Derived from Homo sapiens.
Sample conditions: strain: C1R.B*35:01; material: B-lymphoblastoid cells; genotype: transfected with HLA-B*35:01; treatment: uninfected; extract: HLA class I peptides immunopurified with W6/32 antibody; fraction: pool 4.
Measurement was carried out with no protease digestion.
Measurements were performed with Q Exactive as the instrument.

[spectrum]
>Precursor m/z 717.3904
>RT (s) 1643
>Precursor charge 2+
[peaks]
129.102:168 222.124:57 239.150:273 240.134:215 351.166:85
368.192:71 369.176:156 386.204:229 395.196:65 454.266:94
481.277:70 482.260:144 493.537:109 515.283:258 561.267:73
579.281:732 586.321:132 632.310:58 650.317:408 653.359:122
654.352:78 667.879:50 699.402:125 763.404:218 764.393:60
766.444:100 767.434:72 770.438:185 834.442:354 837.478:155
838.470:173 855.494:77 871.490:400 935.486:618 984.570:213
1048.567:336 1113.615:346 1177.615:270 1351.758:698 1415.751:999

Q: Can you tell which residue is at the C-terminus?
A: Lysine, symbol K.

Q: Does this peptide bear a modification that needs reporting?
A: Affirmative: oxidation on M12.

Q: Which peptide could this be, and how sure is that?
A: QKEITALAPSTM[+15.9949]K - almost certain

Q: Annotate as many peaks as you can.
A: y1-H2O (129.102); b2-H2O (239.150); b2-NH3 (240.134); b3-H2O (368.192); b3-NH3 (369.176); b3 (386.204); y3 (395.196); b4-H2O (481.277); b4-NH3 (482.260); y5-CH4SO (515.283); y5-H2O (561.267); y5 (579.281); y6-CH4SO (586.321); y6-H2O (632.310); y6 (650.317); y12++ (653.359); b6-NH3 (654.352); y7-CH4SO (699.402); y7 (763.404); b7-H2O (766.444); b7-NH3 (767.434); y8-CH4SO (770.438); y8 (834.442); b8-H2O (837.478); b8-NH3 (838.470); b8 (855.494); y9-CH4SO (871.490); y9 (935.486); y10-CH4SO (984.570); y10 (1048.567); y11-CH4SO (1113.615); y11 (1177.615)

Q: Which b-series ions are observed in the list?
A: b3 and b8.

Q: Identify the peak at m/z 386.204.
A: m/z 386.204 is assigned as b3, that is, the first 3 residues (QKE), charge 1+.

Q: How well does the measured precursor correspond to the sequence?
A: theoretical_mz=717.3871; error=+4.7 ppm.

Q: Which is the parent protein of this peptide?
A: Actin, cytoplasmic 2 (ACTG1, P63261), residues 314 to 326; number of other genes with the same peptide: 5.